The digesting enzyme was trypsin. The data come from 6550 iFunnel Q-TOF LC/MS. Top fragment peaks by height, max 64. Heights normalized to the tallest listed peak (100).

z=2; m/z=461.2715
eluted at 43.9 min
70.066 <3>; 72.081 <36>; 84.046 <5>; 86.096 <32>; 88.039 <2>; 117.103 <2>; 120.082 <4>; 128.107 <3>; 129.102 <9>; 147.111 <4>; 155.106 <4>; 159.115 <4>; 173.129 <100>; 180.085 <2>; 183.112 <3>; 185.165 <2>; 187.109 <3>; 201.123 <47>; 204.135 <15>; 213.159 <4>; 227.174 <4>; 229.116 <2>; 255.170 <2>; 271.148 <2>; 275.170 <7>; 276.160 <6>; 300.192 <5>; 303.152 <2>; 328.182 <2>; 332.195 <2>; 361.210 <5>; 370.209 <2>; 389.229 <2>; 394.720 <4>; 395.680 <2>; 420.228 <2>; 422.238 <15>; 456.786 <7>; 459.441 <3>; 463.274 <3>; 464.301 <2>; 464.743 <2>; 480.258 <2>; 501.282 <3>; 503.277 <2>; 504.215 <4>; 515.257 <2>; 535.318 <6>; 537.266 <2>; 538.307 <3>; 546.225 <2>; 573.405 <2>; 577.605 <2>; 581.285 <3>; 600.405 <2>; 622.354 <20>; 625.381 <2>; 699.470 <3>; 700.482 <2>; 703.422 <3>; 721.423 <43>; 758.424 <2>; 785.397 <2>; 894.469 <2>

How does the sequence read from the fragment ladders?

The precursor m/z of 461.2715 at charge 2+ translates to a neutral mass of 920.528 Da.

y series, read from the C-terminus, beginning at water plus a proton (19.018):
y1 147.111: +128.093 = K
y2 204.135: +57.024 = G
y3 275.170: +71.035 = A
y4 422.238: +147.068 = F
y5 535.318: +113.080 = L/I
y6 622.354: +87.036 = S
y7 721.423: +99.069 = V
MH+ - last y ion: 200.11 = a gap that fits L/I + S, or T + V (order open)

We read the b series from the N-terminus, starting from a proton (1.007):
b2 201.123: +200.116 = a gap that fits L/I + S, or T + V (order open)
b3 300.192: +99.069 = V

Result: (200.116 Da)VSLFAGK, incomplete where a mass is shown. Any L could be I.

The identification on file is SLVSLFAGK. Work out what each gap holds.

200.116 = SL (calculated 200.116)
Its calculated mass is 920.533 Da, and the precursor gives 920.528.

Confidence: 99%
Marked peaks: 147.111 -> y1 | 204.135 -> y2 | 275.170 -> y3 | 422.238 -> y4 | 535.318 -> y5 | 622.354 -> y6 | 721.423 -> y7 | 361.210 -> y7^2+ | 201.123 -> b2 | 300.192 -> b3 | 129.102 -> y1-H2O | 187.109 -> y2-NH3 | 703.422 -> y7-H2O | 183.112 -> b2-H2O | 173.129 -> a2 | 185.165 -> int. LV-CO | 213.159 -> int. LV | 332.195 -> int. LFA | 72.081 -> V immonium | 86.096 -> L/I immonium | 120.082 -> F immonium